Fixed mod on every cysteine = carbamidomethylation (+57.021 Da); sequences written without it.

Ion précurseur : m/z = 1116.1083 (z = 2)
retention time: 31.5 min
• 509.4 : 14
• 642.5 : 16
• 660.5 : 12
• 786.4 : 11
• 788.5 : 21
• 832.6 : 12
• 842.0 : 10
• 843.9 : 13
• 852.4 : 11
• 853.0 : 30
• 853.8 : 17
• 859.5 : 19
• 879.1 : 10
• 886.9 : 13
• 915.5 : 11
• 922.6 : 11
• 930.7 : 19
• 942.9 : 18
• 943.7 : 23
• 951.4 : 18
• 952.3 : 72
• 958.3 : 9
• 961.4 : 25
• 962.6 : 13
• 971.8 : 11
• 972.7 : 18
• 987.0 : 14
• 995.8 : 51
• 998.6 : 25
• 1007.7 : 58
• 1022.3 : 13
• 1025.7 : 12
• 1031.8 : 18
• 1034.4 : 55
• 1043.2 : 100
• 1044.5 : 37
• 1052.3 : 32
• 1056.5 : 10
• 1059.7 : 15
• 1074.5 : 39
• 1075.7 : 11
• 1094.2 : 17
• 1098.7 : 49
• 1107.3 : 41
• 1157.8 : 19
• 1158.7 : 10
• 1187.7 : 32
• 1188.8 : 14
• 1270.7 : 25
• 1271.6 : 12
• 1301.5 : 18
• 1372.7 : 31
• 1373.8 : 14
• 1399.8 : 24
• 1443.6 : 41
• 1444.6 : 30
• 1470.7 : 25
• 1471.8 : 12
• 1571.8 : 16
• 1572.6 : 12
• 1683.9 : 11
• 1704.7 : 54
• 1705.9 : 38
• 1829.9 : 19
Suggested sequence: IGASPTPHAEILNAAKEELAAK (prob. 99%)
Mods: none | Formula: C98H163N27O32 | Theoretical neutral mass: 2230.1957 Da | Error: +2.8 ppm | Share of listed intensity explained: 63% | Bond coverage: 16 of 21 | Neutral mass: 2230.202 Da
Peak annotations: b21 2+ (1043.2) | y18 2+ (952.3) | b20 2+ (1007.7) | y16 (1704.7) | y19 2+ (995.8) | b15 (1443.6) | p-H2O 2+ (1107.3) | b11 (1074.5) | b12 (1187.7) | b14 (1372.7) | y16 2+ (853.0) | b15 13C (1444.6) | y14 (1470.7) | y12 (1270.7) | b10 (961.4) | y13 (1399.8) | y7 (788.5) | y8 (859.5) | y11 (1157.8) | b18 (1829.9) | y9 (930.7) | b13 (1301.5) | b16 (1571.8) | y21 2+ (1059.7) | b12 13C (1188.8) | b14 13C (1373.8) | b6-H2O (509.4) | y6 (660.5) | y14 13C (1471.8) | y12 13C (1271.6) | b18 2+ (915.5) | b16 2+ (786.4) | b17-NH3 (1683.9) | b11-H2O (1056.5) | y11 13C (1158.7)

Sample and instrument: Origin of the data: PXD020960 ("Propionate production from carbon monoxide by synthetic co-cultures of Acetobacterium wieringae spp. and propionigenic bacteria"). Species listed for the study: Acetobacterium wieringae and Anaerotignum neopropionicum DSM 3847. Recorded for this sample: strain: Acetobacterium wieringae strain JM + Anaerotignum neopropionicum DSM 3847; material: cell pellet; treatment: carbon monoxide with 20 mM acetate; medium: basal medium with 1 mM formate, 0.1 g/L yeast extract, 20 mM acetate, CO/N2/CO2 (50:30:20) headspace; time: day 15; extract: SDS lysate, in-gel trypsin digest; fraction: gel slice 3. Proteolysis was carried out with trypsin. Spectra were recorded on LTQ Orbitrap using CID fragmentation. Expect fragment mass errors of up to 0.5 m/z.